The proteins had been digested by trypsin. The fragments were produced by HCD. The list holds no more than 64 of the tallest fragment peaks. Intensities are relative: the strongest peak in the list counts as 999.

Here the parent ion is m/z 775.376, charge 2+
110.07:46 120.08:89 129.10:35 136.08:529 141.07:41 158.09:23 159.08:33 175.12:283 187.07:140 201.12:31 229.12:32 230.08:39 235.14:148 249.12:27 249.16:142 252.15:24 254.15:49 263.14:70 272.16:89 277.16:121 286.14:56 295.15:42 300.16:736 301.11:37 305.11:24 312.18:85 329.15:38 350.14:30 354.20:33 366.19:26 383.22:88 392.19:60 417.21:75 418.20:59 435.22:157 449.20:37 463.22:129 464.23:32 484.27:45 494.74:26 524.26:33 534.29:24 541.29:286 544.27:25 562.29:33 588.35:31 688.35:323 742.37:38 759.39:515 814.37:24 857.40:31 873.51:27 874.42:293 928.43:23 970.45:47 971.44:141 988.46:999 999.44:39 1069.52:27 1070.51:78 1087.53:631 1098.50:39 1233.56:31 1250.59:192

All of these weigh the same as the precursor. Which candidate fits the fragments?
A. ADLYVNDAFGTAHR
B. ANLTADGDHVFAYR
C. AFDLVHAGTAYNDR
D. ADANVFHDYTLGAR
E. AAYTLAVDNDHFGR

A, which is ADLYVNDAFGTAHR. b and y ions matched in the spectrum: 17 for A, 1 for B, 1 for C, 2 for D and 1 for E.

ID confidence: 99%
Ions assigned: immonium H at 110.07 | immonium F at 120.08 | immonium Y at 136.08 | y1-NH3 at 158.09 | a2 at 159.08 | y1 at 175.12 | b2 at 187.07 | internal-DL-CO at 201.12 | internal-DL at 229.12 | internal-ND at 230.08 | internal-YV-CO at 235.14 | internal-LY-CO at 249.16 | internal-YV at 263.14 | a3 at 272.16 | internal-LY at 277.16 | y2-NH3 at 295.15 | b3 at 300.16 | internal-NDA at 301.11 | y2 at 312.18 | internal-VND at 329.15 | y3-NH3 at 366.19 | y3 at 383.22 | internal-DLY at 392.19 | a4 at 435.22 | b4 at 463.22 | y4 at 484.27 | y9++ at 494.74 | y5-NH3 at 524.26 | a5 at 534.29 | y5 at 541.29 | y10++ at 544.27 | b5 at 562.29 | y6 at 688.35 | y7-NH3 at 742.37 | y7 at 759.39 | y8-NH3 at 857.40 | y8 at 874.42 | y9-H2O at 970.45 | y9-NH3 at 971.44 | y9 at 988.46 | y10-H2O at 1069.52 | y10-NH3 at 1070.51 | y10 at 1087.53 | y11-NH3 at 1233.56 | y11 at 1250.59